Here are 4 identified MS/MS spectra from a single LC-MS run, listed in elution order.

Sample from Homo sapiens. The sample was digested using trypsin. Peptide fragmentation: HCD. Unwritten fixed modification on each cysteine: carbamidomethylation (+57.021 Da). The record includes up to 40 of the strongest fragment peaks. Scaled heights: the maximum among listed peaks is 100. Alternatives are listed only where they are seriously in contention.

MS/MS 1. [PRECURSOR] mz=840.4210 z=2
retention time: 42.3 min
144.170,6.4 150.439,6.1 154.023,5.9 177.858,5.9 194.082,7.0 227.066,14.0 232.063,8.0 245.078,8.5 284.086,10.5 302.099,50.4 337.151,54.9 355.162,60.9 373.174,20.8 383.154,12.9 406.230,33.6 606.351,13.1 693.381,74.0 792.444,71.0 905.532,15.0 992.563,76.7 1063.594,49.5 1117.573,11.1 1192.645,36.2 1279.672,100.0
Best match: EDGVSEASLVSSISATK [99%]
Ion assignments:
144.170,6.4[none] 150.439,6.1[none] 154.023,5.9[none] 177.858,5.9[none] 194.082,7.0[none] 227.066,14.0[b2-18] 232.063,8.0[none] 245.078,8.5[b2] 284.086,10.5[b3-18] 302.099,50.4[b3] 337.151,54.9[none] 355.162,60.9[none] 373.174,20.8[int(GVSE)] 383.154,12.9[b4-18] 406.230,33.6[y4] 606.351,13.1[y6] 693.381,74.0[y7] 792.444,71.0[y8] 905.532,15.0[y9] 992.563,76.7[y10] 1063.594,49.5[y11] 1117.573,11.1[none] 1192.645,36.2[y12] 1279.672,100.0[y13]

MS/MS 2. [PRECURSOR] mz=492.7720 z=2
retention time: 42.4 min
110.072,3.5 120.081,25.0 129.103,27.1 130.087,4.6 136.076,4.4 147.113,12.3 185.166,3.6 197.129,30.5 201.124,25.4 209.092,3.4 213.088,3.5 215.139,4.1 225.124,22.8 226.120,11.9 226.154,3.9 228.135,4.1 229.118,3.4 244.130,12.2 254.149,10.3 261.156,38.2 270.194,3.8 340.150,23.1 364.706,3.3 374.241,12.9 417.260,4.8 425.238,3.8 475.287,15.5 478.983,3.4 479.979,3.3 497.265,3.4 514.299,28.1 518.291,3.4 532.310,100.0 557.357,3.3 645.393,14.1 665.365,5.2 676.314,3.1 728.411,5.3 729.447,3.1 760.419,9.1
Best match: [-17.0265]-QLDLGTLNK [99%]
Ion assignments:
110.072,3.5[none] 120.081,25.0[none] 129.103,27.1[y1-18] 130.087,4.6[y1-17] 136.076,4.4[none] 147.113,12.3[y1] 185.166,3.6[none] 197.129,30.5[a2] 201.124,25.4[int(LD-28)] 209.092,3.4[none] 213.088,3.5[none] 215.139,4.1[int(TL)] 225.124,22.8[b2] 226.120,11.9[none] 226.154,3.9[none] 228.135,4.1[int(LN)] 229.118,3.4[int(LD)] 244.130,12.2[y2-17] 254.149,10.3[none] 261.156,38.2[y2] 270.194,3.8[none] 340.150,23.1[b3] 364.706,3.3[none] 374.241,12.9[y3] 417.260,4.8[none] 425.238,3.8[none] 475.287,15.5[y4] 478.983,3.4[none] 479.979,3.3[none] 497.265,3.4[none] 514.299,28.1[y5-18] 518.291,3.4[none] 532.310,100.0[y5] 557.357,3.3[none] 645.393,14.1[y6] 665.365,5.2[none] 676.314,3.1[none] 728.411,5.3[none] 729.447,3.1[none] 760.419,9.1[y7]

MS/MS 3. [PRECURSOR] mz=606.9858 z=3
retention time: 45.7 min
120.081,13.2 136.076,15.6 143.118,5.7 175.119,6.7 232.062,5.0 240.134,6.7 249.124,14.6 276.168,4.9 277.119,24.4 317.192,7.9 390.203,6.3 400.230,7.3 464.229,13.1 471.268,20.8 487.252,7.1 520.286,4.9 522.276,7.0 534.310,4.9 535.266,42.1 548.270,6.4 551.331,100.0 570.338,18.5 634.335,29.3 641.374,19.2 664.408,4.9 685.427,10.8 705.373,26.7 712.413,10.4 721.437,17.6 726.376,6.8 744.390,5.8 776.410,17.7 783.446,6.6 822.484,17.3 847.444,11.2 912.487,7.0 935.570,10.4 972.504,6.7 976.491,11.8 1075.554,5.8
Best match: ASVGATSGLVEAAAVAM[+15.9949]AAR [99%]
Ion assignments:
120.081,13.2[none] 136.076,15.6[none] 143.118,5.7[none] 175.119,6.7[y1] 232.062,5.0[none] 240.134,6.7[b3-18] 249.124,14.6[none] 276.168,4.9[none] 277.119,24.4[none] 317.192,7.9[y3] 390.203,6.3[none] 400.230,7.3[y4-64] 464.229,13.1[y4] 471.268,20.8[y5-64] 487.252,7.1[b6] 520.286,4.9[none] 522.276,7.0[none] 534.310,4.9[none] 535.266,42.1[y5] 548.270,6.4[none] 551.331,100.0[none] 570.338,18.5[y6-64] 634.335,29.3[y6] 641.374,19.2[y7-64] 664.408,4.9[none] 685.427,10.8[none] 705.373,26.7[y7] 712.413,10.4[y8-64] 721.437,17.6[none] 726.376,6.8[b9-18] 744.390,5.8[b9] 776.410,17.7[y8] 783.446,6.6[y9-64] 822.484,17.3[none] 847.444,11.2[y9] 912.487,7.0[y10-64] 935.570,10.4[none] 972.504,6.7[b11] 976.491,11.8[y10] 1075.554,5.8[y11]

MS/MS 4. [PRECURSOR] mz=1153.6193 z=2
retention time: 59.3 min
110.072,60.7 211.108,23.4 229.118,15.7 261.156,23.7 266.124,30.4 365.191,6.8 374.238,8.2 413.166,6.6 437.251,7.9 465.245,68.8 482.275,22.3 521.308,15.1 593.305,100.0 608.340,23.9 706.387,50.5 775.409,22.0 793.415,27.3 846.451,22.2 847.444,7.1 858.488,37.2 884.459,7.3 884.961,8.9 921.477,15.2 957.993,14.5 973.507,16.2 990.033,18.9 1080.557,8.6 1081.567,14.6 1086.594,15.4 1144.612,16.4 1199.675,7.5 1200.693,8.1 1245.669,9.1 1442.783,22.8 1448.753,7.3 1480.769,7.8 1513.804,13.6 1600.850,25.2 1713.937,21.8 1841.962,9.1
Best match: [+42.0106]-SVVHQLSAGWLLDHLSFINK [99%]
Ion assignments:
110.072,60.7[imm. H] 211.108,23.4[b2-18] 229.118,15.7[b2] 261.156,23.7[y2] 266.124,30.4[int(HQ)] 365.191,6.8[int(VHQ)] 374.238,8.2[y3] 413.166,6.6[none] 437.251,7.9[a4] 465.245,68.8[b4] 482.275,22.3[none] 521.308,15.1[y4] 593.305,100.0[b5] 608.340,23.9[y5] 706.387,50.5[b6] 775.409,22.0[b7-18] 793.415,27.3[b7] 846.451,22.2[b8-18] 847.444,7.1[none] 858.488,37.2[y7] 884.459,7.3[b16-18^2+] 884.961,8.9[b16-17^2+] 921.477,15.2[b9] 957.993,14.5[b17-18^2+] 973.507,16.2[y8] 990.033,18.9[y17^2+] 1080.557,8.6[b19^2+] 1081.567,14.6[none] 1086.594,15.4[y9] 1144.612,16.4[precursor-18^2+] 1199.675,7.5[y10] 1200.693,8.1[none] 1245.669,9.1[none] 1442.783,22.8[y12] 1448.753,7.3[b13] 1480.769,7.8[none] 1513.804,13.6[y13] 1600.850,25.2[y14] 1713.937,21.8[y15] 1841.962,9.1[none]